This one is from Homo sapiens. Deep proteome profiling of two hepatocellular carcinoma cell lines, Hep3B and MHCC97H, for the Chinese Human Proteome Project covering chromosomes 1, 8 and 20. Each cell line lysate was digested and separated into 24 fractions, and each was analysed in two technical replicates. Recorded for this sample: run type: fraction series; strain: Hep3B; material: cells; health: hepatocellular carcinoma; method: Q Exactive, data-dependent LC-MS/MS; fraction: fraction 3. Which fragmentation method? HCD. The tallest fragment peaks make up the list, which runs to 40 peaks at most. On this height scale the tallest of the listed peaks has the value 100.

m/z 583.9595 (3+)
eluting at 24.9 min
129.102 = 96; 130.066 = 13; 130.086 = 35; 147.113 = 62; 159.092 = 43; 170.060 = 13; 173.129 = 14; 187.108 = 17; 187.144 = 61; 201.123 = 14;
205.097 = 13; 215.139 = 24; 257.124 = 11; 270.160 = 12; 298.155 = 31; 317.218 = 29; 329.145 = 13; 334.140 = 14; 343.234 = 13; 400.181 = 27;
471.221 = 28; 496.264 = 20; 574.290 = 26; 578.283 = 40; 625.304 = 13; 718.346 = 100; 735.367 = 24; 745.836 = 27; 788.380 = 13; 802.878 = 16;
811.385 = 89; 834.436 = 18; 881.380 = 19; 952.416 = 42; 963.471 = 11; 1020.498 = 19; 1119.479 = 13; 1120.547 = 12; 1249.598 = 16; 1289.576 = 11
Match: KWWEEERYPEGIK [firm, 99%]
Modified residues: none
Molecular formula: C82H116N20O23
Matched intensity: 55%
Bond coverage: 7 of 12
Source protein: DNA topoisomerase 1 (TOP1, P11387)
Position in protein: 204-216
Observed mass: 1748.857 Da
Stretches of unproven order: E6-E10
Peaks accounted for: 129.102 [y1-H2O], 130.086 [y1-NH3], 147.113 [y1], 159.092 [imm. W], 298.155 [b2-NH3], 317.218 [y3], 496.264 [y8²⁺], 578.283 [prec-NH3³⁺], 625.304 [y10²⁺], 718.346 [y11²⁺], 745.836 [b11²⁺], 802.878 [y12-NH3²⁺], 811.385 [y12²⁺], 1249.598 [y10]